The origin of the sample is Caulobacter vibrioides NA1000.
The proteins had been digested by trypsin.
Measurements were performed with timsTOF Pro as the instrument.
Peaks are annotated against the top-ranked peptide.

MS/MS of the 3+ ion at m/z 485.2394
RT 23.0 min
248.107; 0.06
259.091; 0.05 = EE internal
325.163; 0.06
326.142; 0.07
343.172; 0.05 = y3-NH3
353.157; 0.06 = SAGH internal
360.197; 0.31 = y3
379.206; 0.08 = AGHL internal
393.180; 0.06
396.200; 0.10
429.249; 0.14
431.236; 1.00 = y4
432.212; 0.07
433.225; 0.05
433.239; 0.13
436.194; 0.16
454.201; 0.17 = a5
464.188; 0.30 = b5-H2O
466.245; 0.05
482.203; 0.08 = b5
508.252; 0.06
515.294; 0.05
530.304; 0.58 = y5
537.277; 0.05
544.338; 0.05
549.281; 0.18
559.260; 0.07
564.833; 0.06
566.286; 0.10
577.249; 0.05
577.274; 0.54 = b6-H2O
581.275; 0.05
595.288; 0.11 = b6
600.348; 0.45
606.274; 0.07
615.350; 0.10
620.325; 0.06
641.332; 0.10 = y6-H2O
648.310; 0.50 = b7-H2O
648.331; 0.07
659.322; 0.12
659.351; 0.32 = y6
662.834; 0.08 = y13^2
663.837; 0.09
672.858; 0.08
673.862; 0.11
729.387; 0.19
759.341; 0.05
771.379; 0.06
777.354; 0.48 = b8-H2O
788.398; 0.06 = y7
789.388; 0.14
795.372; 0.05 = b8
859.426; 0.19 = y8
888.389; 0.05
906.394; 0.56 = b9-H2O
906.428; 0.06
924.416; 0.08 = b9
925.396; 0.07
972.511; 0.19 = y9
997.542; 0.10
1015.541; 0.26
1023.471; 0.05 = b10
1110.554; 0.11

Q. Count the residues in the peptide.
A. 14 residues in total.

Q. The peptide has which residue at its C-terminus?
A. Residue: arginine (R).

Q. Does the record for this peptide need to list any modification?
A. Modifications to report: none.

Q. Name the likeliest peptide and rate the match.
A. ESAGHLAEEVAQGR
Confidence in the match: 99%